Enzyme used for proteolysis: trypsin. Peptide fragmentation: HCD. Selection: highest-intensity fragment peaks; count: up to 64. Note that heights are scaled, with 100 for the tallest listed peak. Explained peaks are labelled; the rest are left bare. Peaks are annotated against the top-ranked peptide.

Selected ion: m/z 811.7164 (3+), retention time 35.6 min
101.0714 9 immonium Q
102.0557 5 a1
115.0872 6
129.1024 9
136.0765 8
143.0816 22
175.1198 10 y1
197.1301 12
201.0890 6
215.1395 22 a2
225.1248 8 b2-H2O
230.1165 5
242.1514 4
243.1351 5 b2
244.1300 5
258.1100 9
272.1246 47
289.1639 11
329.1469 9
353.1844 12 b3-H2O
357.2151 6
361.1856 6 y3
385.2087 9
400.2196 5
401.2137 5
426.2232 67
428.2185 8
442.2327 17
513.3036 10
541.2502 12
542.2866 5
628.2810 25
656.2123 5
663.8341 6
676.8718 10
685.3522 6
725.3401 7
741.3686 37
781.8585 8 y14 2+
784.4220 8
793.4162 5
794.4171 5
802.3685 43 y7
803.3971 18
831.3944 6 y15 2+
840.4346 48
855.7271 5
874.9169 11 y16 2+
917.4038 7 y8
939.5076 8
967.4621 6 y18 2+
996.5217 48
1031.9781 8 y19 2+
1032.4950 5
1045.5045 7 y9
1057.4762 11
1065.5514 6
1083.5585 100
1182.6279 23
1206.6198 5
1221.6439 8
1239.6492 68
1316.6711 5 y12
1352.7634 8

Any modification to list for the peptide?
Nope.

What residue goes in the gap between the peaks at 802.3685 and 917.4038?
Delta = 115.0353; match: aspartate (D) (residue mass 115.0269).

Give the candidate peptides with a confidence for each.
EIQEANSVDMSALKDPQTDADR (0.99)

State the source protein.
Cytochrome b-c1 complex subunit Rieske, mitochondrial (RIP1, P08067), residues 125 to 146.

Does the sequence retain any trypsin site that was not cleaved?
Yes; the enzyme missed 1, after K14.

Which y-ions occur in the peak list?
y1, y3, y7, y8, y9, y12, y14, y15, y16, y18 and y19.